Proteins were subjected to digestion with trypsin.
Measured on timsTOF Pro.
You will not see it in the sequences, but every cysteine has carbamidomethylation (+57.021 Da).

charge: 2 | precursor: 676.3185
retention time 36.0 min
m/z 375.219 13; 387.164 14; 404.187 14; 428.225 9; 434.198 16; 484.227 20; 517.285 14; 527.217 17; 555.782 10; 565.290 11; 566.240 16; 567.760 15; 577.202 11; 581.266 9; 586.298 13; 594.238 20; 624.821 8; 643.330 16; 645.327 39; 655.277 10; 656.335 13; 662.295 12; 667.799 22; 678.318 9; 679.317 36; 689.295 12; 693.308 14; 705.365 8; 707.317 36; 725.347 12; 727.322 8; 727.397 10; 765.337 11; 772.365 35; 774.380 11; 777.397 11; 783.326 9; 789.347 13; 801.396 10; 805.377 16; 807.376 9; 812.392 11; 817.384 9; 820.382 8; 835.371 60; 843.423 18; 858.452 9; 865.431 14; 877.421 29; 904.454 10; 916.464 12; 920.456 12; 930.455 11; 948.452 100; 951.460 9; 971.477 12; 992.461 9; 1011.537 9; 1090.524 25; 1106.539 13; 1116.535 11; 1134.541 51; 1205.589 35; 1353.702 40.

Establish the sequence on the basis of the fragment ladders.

The 2+ precursor at m/z 676.3185 corresponds to a neutral mass of 1350.622 Da.

Start at 19.018 (water plus a proton) and follow the y series from the C-terminus:
y ion 404.187: +385.169 = an unresolved gap
y ion 517.285: +113.098 = L/I
y ion 645.327: +128.042 = Q
From: last y ion; to: whole peptide (MH+); difference: 706.30 = an unresolved gap

The b series is read from the N-terminus and starts from a proton (1.007):
b ion 434.198: +433.191 = an unresolved gap
b ion 594.238: +160.040 = C(+57.02)
b ion 707.317: +113.079 = L/I
b ion 835.371: +128.054 = Q
b ion 948.452: +113.081 = L/I
b ion 1134.541: +186.089 = W
b ion 1205.589: +71.048 = A
From the end of the b ladder to the whole peptide (MH+, less water): 128.03 = Q

These singly charged ions give only part of the sequence: (433.191 Da)CLQLWAQ. Each L may be isoleucine.

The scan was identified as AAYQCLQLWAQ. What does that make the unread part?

433.191: AAYQ, 433.196 by calculation
Its calculated mass is 1350.639 Da, and the precursor gives 1350.622.

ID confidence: very strong
Labelled peaks: {"y3-NH3": 387.164, "y3": 404.187, "int. QLW": 428.225, "b4": 434.198, "y4": 517.285, "a5": 566.240, "b5-NH3": 577.202, "b5": 594.238, "y5": 645.327, "a6": 679.317, "b6-H2O": 689.295, "b6": 707.317, "a7": 807.376, "b7": 835.371, "a8": 920.456, "b8-H2O": 930.455, "b8": 948.452, "a9": 1106.539, "b9-H2O": 1116.535, "b9": 1134.541, "b10": 1205.589}